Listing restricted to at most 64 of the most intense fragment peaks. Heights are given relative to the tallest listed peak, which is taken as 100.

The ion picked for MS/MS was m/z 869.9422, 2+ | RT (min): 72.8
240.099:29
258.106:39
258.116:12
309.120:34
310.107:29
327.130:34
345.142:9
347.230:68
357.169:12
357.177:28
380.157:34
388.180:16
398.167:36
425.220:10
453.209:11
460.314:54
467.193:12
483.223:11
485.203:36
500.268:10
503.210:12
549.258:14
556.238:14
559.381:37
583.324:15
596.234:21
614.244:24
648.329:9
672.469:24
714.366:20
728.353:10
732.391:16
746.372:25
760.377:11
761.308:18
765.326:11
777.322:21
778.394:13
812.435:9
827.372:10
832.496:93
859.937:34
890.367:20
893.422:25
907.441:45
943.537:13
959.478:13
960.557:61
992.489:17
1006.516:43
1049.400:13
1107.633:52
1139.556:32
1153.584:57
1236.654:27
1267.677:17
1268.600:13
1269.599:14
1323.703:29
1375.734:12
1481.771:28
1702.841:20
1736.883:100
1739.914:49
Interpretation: EQSASEFQC[+57.0215]IVISLK
Confidence in the match: confident, 99%
Modifications: carbamidomethylation on C9
Chemical formula: C75H123N19O26S
Calculated mass: 1737.8607 Da
Mass error: +5.2 ppm
Matched intensity: 46%
Bond coverage: 11 of 14
Observed mass: 1737.870 Da
Order not shown by the fragments: E1-Q2, S13-K15
Assignments:
- b2-H2O, 240.099
- b2, 258.106
- b3-H2O, 327.130
- b3, 345.142
- y3, 347.230
- b4-H2O, 398.167
- y4, 460.314
- b5-H2O, 485.203
- b5, 503.210
- y5, 559.381
- b6-H2O, 614.244
- y6, 672.469
- y13-H2O²⁺, 732.391
- b7-H2O, 761.308
- y7, 832.496
- b8-NH3, 890.367
- y8-NH3, 943.537
- y8, 960.557
- b9-H2O, 1049.400
- y9, 1107.633
- y10, 1236.654
- y11, 1323.703
- y13, 1481.771

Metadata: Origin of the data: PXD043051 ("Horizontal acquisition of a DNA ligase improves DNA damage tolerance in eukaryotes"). The biological material was derived from Adineta vaga. The peptides result from digestion with trypsin. Mass spectrometer: timsTOF Pro.